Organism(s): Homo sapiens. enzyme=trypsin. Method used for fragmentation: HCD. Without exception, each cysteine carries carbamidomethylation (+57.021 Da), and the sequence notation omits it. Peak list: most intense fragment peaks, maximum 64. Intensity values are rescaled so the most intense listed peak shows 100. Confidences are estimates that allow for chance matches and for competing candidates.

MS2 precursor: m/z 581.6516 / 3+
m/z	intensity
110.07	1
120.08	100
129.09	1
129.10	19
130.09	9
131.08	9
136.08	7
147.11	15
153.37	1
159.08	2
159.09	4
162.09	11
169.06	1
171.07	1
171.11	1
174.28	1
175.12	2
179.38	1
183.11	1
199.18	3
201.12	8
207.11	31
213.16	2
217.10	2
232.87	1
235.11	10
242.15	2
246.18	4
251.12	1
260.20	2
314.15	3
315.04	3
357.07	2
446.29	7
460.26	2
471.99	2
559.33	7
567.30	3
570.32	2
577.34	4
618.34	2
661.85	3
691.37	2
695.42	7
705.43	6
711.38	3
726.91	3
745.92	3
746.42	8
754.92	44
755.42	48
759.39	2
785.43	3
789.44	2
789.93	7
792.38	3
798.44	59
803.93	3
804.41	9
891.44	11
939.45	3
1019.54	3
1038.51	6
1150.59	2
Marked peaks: 147.11 -> y1 +K, 246.18 -> y2 +V, 446.29 -> y4 +SL, 577.34 -> y5 +M, 705.43 -> y6 +K, 754.92 -> y13(2+), 798.44 -> y14(2+) +S, 235.11 -> b2 +FS, 939.45 -> b8, 1038.51 -> b9 +V, 129.10 -> y1-18, 130.09 -> y1-17, 559.33 -> y5-18, 745.92 -> y13-18(2+), 746.42 -> y13-17(2+), 789.44 -> y14-18(2+), 217.10 -> b2-18, 207.11 -> a2, 183.11 -> SL-18 internal, 201.12 -> SL internal, 213.16 -> LV internal, 460.26 -> KMSL internal, 120.08 -> imm(F), 159.09 -> imm(W), 755.42 -> y13(2+) isotope
Best hit: FSGGFRTWVKMSLVK
Posterior probability: 0.99
Modified residues: none | Intensity explained: 76% | Bond coverage: 8 of 14 | Source protein: Proton-activated chloride channel (PACC1, Q9H813) | Species: Homo sapiens | Neutral mass: 1741.933 Da | Residues the ladder does not order: G3-W8, S12-L13